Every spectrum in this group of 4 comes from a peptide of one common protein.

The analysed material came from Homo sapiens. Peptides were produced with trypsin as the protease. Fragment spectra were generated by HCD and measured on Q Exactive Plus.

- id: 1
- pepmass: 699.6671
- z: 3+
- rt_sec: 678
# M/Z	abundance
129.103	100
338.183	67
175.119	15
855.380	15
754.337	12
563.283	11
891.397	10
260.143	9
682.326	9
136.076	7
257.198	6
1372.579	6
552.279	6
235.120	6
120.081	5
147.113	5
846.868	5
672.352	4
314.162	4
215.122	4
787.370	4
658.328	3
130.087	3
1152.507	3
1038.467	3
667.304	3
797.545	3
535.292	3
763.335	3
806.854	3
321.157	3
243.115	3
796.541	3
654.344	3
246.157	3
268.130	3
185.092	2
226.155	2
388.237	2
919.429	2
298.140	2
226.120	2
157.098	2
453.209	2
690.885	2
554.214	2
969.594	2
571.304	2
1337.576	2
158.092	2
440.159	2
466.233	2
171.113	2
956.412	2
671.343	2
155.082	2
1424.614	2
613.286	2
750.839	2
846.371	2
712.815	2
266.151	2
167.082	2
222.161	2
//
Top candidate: MKKPSTSGQNFHSDVDYR
Estimated probability: 0.99
Peaks accounted for: 175.119 is y1 +R; 338.183 is y2 +Y; 453.209 is y3 +D; 552.279 is y4 +V; 667.304 is y5 +D; 754.337 is y6 +S; 891.397 is y7 +H; 1038.467 is y8 +F; 1152.507 is y9 +N; 1337.576 is y11 +GQ; 1424.614 is y12 +S; 712.815 is y12++; 763.335 is y13++ +T; 806.854 is y14++ +S; 855.380 is y15++ +P; 919.429 is y16++ +K; 613.286 is y16+++; 260.143 is b2 +MK; 388.237 is b3 +K; 158.092 is y1-NH3; 321.157 is y2-NH3; 268.130 is y4-NH3++; 846.371 is y15-H2O++; 846.868 is y15-NH3++; 243.115 is b2-NH3; 157.098 is internal PS-CO; 167.082 is internal PS-H2O; 185.092 is internal PS; 226.155 is internal KP; 257.198 is internal KK; 120.081 is imm. F; 136.076 is imm. Y

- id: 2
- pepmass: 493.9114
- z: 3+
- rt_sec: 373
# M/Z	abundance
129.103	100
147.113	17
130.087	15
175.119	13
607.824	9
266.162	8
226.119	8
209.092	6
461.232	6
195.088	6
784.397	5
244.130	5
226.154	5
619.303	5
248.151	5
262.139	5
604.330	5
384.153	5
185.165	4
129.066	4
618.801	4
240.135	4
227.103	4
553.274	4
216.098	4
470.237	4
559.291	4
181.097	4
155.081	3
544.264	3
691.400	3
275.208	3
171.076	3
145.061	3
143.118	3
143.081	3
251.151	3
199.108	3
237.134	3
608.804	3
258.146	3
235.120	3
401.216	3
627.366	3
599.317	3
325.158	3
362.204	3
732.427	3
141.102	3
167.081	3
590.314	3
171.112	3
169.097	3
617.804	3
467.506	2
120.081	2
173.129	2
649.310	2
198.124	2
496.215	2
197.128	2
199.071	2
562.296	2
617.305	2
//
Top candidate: DKDSIHGHSQLDK
Estimated probability: 0.99
Peaks accounted for: 147.113 is y1 +K; 262.139 is y2 +D; 590.314 is y5 +SQL; 784.397 is y7 +GH; 461.232 is y8++ +H; 618.801 is y11++ +DSI; 244.130 is b2 +DK; 129.103 is y1-H2O; 130.087 is y1-NH3; 226.119 is b2-H2O; 227.103 is b2-NH3; 171.076 is b3-H2O++; 619.303 is y11++ 13C
Likely also present: HKPGGGDVKIESQK [z=3] - 266.162 is b2; 362.204 is y3; 604.330 is y5; 649.310 is b7; 732.427 is y6

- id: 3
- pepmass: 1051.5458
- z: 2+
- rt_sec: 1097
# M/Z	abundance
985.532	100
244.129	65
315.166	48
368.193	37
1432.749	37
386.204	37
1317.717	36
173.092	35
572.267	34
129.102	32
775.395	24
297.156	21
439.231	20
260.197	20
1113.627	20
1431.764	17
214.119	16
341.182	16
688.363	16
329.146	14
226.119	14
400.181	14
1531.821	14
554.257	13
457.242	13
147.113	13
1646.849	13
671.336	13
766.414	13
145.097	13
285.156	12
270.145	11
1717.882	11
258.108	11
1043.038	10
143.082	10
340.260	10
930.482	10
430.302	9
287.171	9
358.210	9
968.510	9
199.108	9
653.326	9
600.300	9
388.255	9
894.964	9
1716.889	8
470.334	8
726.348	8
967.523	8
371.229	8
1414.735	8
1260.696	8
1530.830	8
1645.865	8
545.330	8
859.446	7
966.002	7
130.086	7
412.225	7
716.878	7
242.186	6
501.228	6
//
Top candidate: TAAAAADVNGFKPLSGNEQLK
Estimated probability: 0.99
Peaks accounted for: 147.113 is y1 +K; 260.197 is y2 +L; 388.255 is y3 +Q; 688.363 is y6 +GNE; 775.395 is y7 +S; 985.532 is y9 +PL; 1113.627 is y10 +K; 1260.696 is y11 +F; 1317.717 is y12 +G; 1431.764 is y13 +N; 1530.830 is y14 +V; 1645.865 is y15 +D; 1716.889 is y16 +A; 173.092 is b2 +TA; 244.129 is b3 +A; 315.166 is b4 +A; 386.204 is b5 +A; 457.242 is b6 +A; 572.267 is b7 +D; 671.336 is b8 +V; 1414.735 is b15; 129.102 is y1-H2O; 130.086 is y1-NH3; 242.186 is y2-H2O; 371.229 is y3-NH3; 967.523 is y9-H2O; 968.510 is y9-NH3; 226.119 is b3-H2O; 297.156 is b4-H2O; 368.193 is b5-H2O; 439.231 is b6-H2O; 554.257 is b7-H2O; 653.326 is b8-H2O; 145.097 is a2; 287.171 is a4; 358.210 is a5; 1043.038 is p-NH3++; 143.082 is internal AA; 214.119 is internal VN; 258.108 is internal EQ; 285.156 is internal AAAA; 329.146 is internal DVN; 400.181 is internal ADVN; 1531.821 is y14 13C; 1717.882 is y16 13C

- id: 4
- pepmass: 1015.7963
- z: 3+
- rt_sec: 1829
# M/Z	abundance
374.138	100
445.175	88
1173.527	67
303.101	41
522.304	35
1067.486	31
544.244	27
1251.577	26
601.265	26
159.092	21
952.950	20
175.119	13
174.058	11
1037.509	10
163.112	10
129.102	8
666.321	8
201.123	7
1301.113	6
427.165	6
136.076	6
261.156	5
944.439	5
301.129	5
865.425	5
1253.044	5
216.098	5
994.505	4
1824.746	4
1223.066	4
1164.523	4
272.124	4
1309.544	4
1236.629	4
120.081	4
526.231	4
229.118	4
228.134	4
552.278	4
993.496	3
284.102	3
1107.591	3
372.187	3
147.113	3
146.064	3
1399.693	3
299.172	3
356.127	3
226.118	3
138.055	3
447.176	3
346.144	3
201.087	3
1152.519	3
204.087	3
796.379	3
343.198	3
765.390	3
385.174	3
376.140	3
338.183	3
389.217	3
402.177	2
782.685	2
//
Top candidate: [+42.0106]-MEAAVGVPDGGDQGGAGPREDATPMDAYLR
Estimated probability: 0.99
Peaks accounted for: 175.119 is y1 +R; 522.304 is y4 +AYL; 865.425 is y7 +PMD; 1037.509 is y9 +AT; 796.379 is y14++; 952.950 is y18++; 1067.486 is y21++ +GGD; 1173.527 is y23++ +PD; 1223.066 is y24++ +V; 1251.577 is y25++ +G; 1301.113 is y26++ +V; 174.058 is b1 +[+42.0106]-M; 303.101 is b2 +E; 374.138 is b3 +A; 445.175 is b4 +A; 544.244 is b5 +V; 601.265 is b6 +G; 944.439 is y18-NH3++; 1164.523 is y23-H2O++; 356.127 is b3-H2O; 427.165 is b4-H2O; 526.231 is b5-H2O; 1309.544 is b14-NH3; 146.064 is a1; 346.144 is a3; 201.087 is internal EA; 226.118 is internal AGP; 228.134 is internal AVG; 272.124 is internal EAA; 299.172 is internal AAVG; 385.174 is internal DATP; 136.076 is imm. Y

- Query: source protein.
  OTU domain-containing protein 4 (OTUD4, Q01804).

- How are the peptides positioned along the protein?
  MEAAVGVPDGGDQGGAGPREDATPMDAYLR (1-30), TAAAAADVNGFKPLSGNEQLK (213-233), MKKPSTSGQNFHSDVDYR (345-362), DKDSIHGHSQLDK (514-526).

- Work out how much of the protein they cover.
  Residues covered: 82; residues in the protein: 1114; coverage: 7%.